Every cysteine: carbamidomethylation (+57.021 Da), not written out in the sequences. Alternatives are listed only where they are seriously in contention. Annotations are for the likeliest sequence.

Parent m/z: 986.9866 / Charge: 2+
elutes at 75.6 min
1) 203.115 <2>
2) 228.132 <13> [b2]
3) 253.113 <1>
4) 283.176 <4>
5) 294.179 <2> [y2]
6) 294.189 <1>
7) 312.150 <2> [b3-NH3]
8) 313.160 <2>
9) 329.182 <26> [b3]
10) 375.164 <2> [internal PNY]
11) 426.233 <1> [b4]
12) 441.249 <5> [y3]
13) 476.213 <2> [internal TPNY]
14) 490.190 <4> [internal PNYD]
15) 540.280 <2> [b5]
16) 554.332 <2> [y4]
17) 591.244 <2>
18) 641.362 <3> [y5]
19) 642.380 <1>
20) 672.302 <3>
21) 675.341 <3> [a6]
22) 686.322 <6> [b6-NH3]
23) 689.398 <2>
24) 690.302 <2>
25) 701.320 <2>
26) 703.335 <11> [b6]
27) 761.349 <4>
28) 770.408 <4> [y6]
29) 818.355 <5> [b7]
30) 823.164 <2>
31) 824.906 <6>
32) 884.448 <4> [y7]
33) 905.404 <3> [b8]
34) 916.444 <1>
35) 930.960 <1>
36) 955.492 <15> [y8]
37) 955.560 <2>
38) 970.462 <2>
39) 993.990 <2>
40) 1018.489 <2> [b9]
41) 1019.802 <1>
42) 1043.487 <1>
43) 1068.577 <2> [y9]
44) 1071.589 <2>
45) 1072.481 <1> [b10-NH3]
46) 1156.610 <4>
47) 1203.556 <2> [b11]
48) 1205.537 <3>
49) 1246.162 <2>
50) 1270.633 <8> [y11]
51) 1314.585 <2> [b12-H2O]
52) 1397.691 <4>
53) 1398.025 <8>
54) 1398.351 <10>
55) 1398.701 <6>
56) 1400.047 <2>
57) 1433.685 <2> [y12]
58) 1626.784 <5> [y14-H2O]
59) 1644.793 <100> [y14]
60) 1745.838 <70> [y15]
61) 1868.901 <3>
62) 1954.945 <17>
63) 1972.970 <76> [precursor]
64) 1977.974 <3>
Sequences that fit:
1. NITPNYDSLANESIFFK (prob. 99%)
Mods: none | Chemical formula: C90H133N21O29 | Precursor error: +0.4 ppm | From protein: Phosphoglycerol transferase MdoB (SAMN05444388_1256, A0A1M6Y1X4) | Protein positions: 303-319 | Observed mass: 1971.959 Da | Residues whose order the peaks leave open: N1-I2, F16-K17

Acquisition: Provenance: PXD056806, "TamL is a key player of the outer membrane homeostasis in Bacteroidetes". In terms of species, the sample is from Flavobacterium johnsoniae. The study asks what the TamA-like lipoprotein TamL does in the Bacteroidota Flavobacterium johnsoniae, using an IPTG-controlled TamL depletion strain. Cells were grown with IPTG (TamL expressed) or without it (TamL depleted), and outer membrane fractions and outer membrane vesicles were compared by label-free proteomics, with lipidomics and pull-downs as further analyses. Recorded for this sample: medium: CYE medium. Digestion protease: trypsin. The mass spectrometer used for acquisition was timsTOF Pro.